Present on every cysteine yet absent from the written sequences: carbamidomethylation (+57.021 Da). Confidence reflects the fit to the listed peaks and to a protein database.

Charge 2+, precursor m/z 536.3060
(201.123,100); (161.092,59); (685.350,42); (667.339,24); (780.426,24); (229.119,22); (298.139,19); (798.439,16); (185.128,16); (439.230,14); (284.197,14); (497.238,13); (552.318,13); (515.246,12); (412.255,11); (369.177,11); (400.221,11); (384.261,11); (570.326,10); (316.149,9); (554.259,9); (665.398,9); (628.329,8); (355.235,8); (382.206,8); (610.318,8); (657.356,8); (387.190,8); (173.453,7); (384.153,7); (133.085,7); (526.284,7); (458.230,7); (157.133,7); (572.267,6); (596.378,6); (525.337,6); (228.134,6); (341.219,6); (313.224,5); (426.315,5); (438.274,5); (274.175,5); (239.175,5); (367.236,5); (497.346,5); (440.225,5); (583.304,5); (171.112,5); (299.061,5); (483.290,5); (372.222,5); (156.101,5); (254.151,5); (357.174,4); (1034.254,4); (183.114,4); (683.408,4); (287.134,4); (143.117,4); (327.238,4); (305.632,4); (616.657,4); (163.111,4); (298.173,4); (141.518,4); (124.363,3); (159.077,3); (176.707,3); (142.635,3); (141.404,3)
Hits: {"DLSAAGIGLLAA": 0.99}
Elemental formula: C47H82N12O16
Monoisotopic mass: 1070.5972 Da
Matched intensity: 64%
Backbone bonds with an ion: 9 of 11
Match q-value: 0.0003
Source protein: Matrin-3 (MATR3, P43243)
Species: Homo sapiens
Precursor neutral mass: 1070.597 Da
Specificity: one end was not made by the enzyme
Ions assigned: {"int(GI-CO)": 143.12, "int(LA-CO)": 157.13, "int(SA)": 159.08, "y(2)": 161.09, "int(GI)": 171.11, "int(LA)": 185.13, "a(2)": 201.12, "int(GIG)": 228.13, "b(2)": 229.12, "y(3)": 274.18, "int(IGL)": 284.20, "int(SAAG)": 287.13, "b(3)-H2O": 298.14, "b(3)": 316.15, "int(GIGL)": 341.22, "int(GLLA)": 355.24, "b(4)-H2O": 369.18, "b(4)": 387.19, "b(5)": 458.23, "b(6)-H2O": 497.24, "b(6)": 515.25, "b(7)-H2O": 610.32, "b(7)": 628.33, "a(8)": 657.36, "b(8)-H2O": 667.34, "b(8)": 685.35, "b(9)-H2O": 780.43, "b(9)": 798.44}

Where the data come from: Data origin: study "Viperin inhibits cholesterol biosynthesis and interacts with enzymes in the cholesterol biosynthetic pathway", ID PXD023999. Taxonomy: Homo sapiens. Sample details: strain: HEK293T; material: cells; genotype: 3x-FLAG empty vector; treatment: anti-FLAG pull-down; extract: anti-FLAG immunoprecipitation. Digested with trypsin. Acquisition details: instrument Orbitrap Fusion, fragmentation HCD.